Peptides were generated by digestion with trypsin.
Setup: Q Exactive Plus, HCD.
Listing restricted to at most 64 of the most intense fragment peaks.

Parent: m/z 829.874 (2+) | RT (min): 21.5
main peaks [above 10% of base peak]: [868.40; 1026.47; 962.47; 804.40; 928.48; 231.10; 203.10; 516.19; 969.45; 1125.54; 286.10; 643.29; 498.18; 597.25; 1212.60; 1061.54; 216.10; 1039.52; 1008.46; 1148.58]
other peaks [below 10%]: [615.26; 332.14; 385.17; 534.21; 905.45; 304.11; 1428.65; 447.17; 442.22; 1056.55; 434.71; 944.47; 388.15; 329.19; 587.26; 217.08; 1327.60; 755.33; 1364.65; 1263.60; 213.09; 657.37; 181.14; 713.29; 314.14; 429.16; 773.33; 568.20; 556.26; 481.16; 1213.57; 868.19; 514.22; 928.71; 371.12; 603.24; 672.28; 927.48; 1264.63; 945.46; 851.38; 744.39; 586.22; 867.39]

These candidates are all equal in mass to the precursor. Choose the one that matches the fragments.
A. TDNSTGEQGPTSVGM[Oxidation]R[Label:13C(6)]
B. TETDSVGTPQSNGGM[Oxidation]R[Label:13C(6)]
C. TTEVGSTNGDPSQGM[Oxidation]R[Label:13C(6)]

The answer is B. Matched b and y fragment ions: 2 for A, 15 for B and 4 for C.

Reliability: 0.99
Fragment ions: y1 181.14 | a2 203.10 | b2-H2O 213.09 | int QS 216.10 | int TD 217.08 | b2 231.10 | int TDS-H2O 286.10 | int TDS 304.11 | b3-H2O 314.14 | b3 332.14 | b4-H2O 429.16 | y8²⁺ 434.71 | y4 442.22 | b4 447.17 | b5-H2O 516.19 | b5 534.21 | y5 556.26 | b6-H2O 615.26 | y6 643.29 | b7-H2O 672.28 | b8-H2O 773.33 | y8-CH4SO 804.40 | y8-NH3 851.38 | y8 868.40 | y9-CH4SO 905.45 | y10-CH4SO 962.47 | y9 969.45 | y10-H2O 1008.46 | y10 1026.47 | y11-CH4SO 1061.54 | y11 1125.54 | y13-CH4SO 1263.60 | y13 1327.60 | y14-CH4SO 1364.65 | y14 1428.65